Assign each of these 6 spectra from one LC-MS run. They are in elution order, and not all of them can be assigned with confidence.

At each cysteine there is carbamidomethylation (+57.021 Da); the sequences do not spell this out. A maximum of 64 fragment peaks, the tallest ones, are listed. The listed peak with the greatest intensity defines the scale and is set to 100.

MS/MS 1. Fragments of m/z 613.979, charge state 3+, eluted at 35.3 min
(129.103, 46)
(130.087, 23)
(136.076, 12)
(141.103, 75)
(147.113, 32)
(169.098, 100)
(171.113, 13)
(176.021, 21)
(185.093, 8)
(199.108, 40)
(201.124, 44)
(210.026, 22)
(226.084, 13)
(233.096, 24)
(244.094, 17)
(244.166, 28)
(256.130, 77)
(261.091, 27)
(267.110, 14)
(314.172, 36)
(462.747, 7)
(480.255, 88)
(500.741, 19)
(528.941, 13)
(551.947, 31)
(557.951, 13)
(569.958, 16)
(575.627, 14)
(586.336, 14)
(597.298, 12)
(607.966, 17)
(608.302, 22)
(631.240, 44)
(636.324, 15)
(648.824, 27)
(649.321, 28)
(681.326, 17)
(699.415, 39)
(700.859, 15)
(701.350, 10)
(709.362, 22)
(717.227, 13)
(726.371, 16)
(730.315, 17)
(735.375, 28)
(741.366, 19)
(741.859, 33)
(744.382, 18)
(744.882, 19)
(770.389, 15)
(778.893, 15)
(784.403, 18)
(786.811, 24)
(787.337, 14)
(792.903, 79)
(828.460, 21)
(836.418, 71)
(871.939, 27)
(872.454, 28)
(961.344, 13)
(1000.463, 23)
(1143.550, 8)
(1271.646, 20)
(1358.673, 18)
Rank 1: PASPSSVQDRSQASKPTP, probable, 90%
Formula: C76H126N24O29
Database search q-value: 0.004
Protein match: Transport and Golgi organization protein 1 homolog (Mia3, Q8BI84)
Species: Mus musculus
Precursor neutral mass: 1838.915 Da
Order not fixed by the main ion series: S6-K15, P16-P18
Peak annotations:
- y3, 314.17
- y13(2+), 700.86
- y14(2+), 744.38
- y15(2+), 792.90
- y15(3+), 528.94
- y16(2+), 836.42
- y16(3+), 557.95
- y17(2+), 871.94
- b2, 169.10
- b3, 256.13
- y2-H2O, 199.11
- y14-H2O(2+), 735.38
- a2, 141.10
- precursor-NH3(3+), 608.30
- y14(2+) iso1, 744.88

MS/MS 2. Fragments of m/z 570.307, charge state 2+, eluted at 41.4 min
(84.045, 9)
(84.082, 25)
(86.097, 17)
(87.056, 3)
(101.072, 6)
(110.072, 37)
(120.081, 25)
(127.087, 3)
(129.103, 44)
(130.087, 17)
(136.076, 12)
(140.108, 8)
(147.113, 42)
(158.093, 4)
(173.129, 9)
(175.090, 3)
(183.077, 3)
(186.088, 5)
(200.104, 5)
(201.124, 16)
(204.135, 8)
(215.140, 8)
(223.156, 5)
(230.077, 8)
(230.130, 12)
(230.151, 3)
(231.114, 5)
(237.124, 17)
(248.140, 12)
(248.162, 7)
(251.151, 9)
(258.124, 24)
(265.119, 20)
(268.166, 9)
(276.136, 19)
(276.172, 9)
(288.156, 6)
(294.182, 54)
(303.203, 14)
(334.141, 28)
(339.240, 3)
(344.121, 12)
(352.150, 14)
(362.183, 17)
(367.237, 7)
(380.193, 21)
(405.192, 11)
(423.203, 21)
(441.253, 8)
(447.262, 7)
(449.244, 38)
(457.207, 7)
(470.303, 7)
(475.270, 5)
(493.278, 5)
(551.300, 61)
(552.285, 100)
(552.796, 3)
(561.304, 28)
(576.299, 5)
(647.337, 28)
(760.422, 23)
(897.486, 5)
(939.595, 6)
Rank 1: Q(+0.98)LHLAEAQTK, confident, 98%
Formula: C49H82N14O17
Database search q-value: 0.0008
Protein match: Ribosome-binding protein 1 (Rrbp1, Q99PL5)
Species: Mus musculus
Precursor neutral mass: 1138.599 Da
Order not fixed by the main ion series: Q1-L2, E6-Q8
Peak annotations:
- y1, 147.11
- y2, 248.16
- y5, 576.30
- y6, 647.34
- y7, 760.42
- y8, 897.49
- y8(2+), 449.24
- b3, 380.19
- b4, 493.28
- y1-H2O, 129.10
- y1-NH3, 130.09
- y2-H2O, 230.15
- b3-H2O, 362.18
- b4-H2O, 475.27
- a2, 215.14
- precursor-H2O(2+), 561.30
- imm. E-H2O, 84.05
- imm. K-NH3, 84.08
- imm. L/I, 86.10
- imm. Q, 101.07
- imm. H, 110.07

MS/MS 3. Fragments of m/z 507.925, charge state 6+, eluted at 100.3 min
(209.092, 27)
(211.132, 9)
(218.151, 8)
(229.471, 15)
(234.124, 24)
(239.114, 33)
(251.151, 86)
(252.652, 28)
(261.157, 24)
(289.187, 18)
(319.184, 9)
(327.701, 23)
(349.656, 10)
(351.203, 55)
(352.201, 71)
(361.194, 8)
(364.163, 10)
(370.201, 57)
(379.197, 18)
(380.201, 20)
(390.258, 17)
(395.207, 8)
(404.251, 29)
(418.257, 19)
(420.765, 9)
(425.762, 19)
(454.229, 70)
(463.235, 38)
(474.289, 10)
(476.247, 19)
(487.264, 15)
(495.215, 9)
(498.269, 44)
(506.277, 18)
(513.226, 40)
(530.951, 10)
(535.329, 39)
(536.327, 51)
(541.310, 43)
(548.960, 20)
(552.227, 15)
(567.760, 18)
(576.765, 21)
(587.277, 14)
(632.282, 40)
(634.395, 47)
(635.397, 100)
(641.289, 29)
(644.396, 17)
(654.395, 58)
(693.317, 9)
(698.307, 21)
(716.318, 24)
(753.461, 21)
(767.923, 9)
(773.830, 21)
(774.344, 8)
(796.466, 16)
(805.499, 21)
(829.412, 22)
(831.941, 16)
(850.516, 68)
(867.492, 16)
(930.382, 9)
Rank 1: IHTPTGTHFCEVEQMRNGPPVIHSGIK, probable, 90%
Formula: C132H208N40O39S2
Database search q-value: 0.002
Protein match: Uricase (Uox, P25688)
Species: Mus musculus
Precursor neutral mass: 3041.506 Da
Order not fixed by the main ion series: I1-H2, P4-C10, E13-G18, S24-K27
Peak annotations:
- y4, 404.25
- y5, 541.31
- y6, 654.40
- y6(2+), 327.70
- y7, 753.46
- y8, 850.52
- y8(2+), 425.76
- y9(2+), 474.29
- y15(2+), 831.94
- b2, 251.15
- b3, 352.20
- b10(2+), 576.77
- b11(2+), 641.29
- y6-NH3(2+), 319.18
- b10-H2O(2+), 567.76
- b11-H2O(2+), 632.28
- int. GPPV, 351.20
- int. IHSG, 395.21

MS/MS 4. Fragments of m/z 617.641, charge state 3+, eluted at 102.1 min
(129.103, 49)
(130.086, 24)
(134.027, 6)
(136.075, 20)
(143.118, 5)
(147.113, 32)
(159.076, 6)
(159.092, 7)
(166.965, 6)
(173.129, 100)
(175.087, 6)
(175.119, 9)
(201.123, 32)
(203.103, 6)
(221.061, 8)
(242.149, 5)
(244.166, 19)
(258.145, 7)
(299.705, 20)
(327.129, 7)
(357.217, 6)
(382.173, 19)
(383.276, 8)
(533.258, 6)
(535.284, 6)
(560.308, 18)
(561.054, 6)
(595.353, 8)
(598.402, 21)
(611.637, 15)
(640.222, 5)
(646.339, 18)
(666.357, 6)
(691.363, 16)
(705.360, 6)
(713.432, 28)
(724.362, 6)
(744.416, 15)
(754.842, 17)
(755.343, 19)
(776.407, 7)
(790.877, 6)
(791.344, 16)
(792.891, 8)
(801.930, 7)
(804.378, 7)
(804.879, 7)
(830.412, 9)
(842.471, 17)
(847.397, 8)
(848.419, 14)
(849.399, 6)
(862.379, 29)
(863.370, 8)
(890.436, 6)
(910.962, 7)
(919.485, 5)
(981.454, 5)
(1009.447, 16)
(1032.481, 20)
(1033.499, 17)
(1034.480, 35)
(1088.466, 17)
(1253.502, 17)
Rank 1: no reliable match
Precursor neutral mass: 1849.901 Da

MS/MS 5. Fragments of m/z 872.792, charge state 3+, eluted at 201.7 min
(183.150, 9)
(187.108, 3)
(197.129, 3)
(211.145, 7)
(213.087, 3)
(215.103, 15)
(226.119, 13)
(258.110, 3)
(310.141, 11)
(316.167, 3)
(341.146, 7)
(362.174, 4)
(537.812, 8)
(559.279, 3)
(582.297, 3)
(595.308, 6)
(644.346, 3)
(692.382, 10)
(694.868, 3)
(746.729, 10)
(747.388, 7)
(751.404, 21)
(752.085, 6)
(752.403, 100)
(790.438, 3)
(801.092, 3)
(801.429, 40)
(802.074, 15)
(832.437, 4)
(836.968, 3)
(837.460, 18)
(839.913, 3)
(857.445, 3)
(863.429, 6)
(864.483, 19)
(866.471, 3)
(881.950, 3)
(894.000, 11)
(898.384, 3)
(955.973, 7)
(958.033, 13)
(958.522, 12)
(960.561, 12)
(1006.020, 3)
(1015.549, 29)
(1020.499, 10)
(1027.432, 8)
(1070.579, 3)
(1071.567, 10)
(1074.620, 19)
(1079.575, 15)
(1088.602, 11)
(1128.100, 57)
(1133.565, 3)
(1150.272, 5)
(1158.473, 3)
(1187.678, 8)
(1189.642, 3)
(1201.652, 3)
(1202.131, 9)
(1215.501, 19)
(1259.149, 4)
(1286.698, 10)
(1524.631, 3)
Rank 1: VDFPQDQLATLTGRIQ(+0.98)EAGTEVVK, probable, 90%
Formula: C114H186N30O40
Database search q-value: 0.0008
Protein match: Malate dehydrogenase, mitochondrial (Mdh2, P08249)
Species: Mus musculus
Precursor neutral mass: 2615.354 Da
Order not fixed by the main ion series: A9-T10, G13-Q16, E17-K24
Peak annotations:
- y8, 832.44
- y12(2+), 644.35
- y13(2+), 694.87
- y14(2+), 751.40
- y16(2+), 837.46
- y17(2+), 894.00
- y18(2+), 958.03
- y19(2+), 1015.55
- y20(2+), 1079.58
- y21(2+), 1128.10
- y21(3+), 752.40
- y22(2+), 1201.65
- y22(3+), 801.43
- y23(2+), 1259.15
- b2, 215.10
- b3, 362.17
- y20-H2O(2+), 1070.58
- a2, 187.11
- int. EAG, 258.11
- int. PQD, 341.15

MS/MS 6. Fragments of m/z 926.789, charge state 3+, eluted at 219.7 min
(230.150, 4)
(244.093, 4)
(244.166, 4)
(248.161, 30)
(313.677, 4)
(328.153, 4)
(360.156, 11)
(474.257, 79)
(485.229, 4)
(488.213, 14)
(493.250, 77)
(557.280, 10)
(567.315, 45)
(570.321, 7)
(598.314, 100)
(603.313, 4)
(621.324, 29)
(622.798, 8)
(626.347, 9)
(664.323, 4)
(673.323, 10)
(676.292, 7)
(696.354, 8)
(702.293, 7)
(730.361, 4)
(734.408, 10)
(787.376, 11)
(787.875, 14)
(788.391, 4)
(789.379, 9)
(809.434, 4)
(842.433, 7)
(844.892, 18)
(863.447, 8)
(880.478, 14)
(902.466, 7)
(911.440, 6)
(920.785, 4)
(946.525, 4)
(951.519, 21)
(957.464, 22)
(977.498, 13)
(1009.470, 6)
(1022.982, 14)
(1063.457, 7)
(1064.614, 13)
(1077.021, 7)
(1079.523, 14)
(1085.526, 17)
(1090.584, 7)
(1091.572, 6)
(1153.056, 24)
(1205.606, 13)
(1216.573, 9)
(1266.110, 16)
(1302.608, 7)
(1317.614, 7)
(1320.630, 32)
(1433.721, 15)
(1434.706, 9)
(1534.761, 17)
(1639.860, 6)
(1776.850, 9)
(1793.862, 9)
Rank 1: no confident match
Precursor neutral mass: 2777.345 Da

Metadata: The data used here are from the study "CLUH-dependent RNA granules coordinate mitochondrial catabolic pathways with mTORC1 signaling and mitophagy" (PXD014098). In terms of species, the sample is from Mus musculus. The study asks how the mRNA-binding protein CLUH organises mitochondrial metabolism in liver cells in response to nutrients. Label-free proteomics compared primary hepatocytes from liver-specific Cluh knockout mice and wild-type littermates, under basal glucose-rich medium and after 2 h of HBSS starvation. Recorded for this sample: material: primary hepatocytes; genotype: liver-specific Cluh knockout. Proteins were digested with trypsin. Mass spectrometer Q Exactive, fragmentation HCD.